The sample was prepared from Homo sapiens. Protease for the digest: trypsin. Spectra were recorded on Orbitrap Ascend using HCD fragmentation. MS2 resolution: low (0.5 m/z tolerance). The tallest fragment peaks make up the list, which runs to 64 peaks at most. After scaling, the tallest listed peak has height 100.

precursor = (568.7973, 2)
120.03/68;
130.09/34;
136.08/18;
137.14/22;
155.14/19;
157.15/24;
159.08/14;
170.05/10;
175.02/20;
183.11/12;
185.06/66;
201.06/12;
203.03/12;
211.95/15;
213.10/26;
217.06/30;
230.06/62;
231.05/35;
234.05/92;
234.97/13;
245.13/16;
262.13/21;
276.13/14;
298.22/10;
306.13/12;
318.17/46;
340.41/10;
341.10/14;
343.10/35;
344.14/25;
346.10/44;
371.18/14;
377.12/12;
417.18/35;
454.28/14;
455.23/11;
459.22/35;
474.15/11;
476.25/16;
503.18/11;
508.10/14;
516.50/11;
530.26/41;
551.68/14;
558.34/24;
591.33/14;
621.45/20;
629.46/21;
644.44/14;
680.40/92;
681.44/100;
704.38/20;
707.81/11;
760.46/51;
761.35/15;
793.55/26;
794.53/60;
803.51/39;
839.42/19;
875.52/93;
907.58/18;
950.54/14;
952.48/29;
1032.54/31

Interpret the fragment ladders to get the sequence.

The precursor's neutral mass is 1135.580 Da, given m/z 568.7973 and charge 2+.

y series, read from the C-terminus, beginning at water plus a proton (19.018):
y? 155.14: +136.12 = an unresolved gap
y? 318.17: +163.03 = Y
y? 417.18: +99.01 = V
y? 530.26: +113.08 = L/I
y? 629.46: +99.20 = V
y? 760.46: +131.00 = M
y? 875.52: +115.06 = D
From: last y ion; to: whole peptide (MH+); difference: 261.07 = a gap, perhaps C(+57.02) + T, or F + N, or M(+15.99) + N

Take a proton (1.007) as the start and read the b series from the N-terminus:
b2 262.13: +261.12 = a gap, perhaps C(+57.02) + T, or F + N, or M(+15.99) + N
b3 377.12: +114.99 = D
b4 508.10: +130.98 = M

These steps get as far as [261.12]DMVLVY[136.12], leaving the gaps open. I and L are not distinguished.

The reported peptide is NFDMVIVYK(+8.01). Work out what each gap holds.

NF weighs 261.111, for the gap of 261.12.
K(+8.01) weighs 136.109, for the gap of 136.12.
The peptide's calculated mass is 1135.583 Da.

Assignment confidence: secure
What each peak is: [(120.03, "Imm-F"), (136.08, "Imm-Y"), (137.14, "y1-H2O"), (155.14, "y1"), (234.05, "a2"), (245.13, "b2-NH3"), (262.13, "b2"), (318.17, "y2"), (377.12, "b3"), (417.18, "y3"), (508.10, "b4"), (530.26, "y4"), (629.46, "y5"), (760.46, "y6"), (761.35, "y6 isotope"), (875.52, "y7")]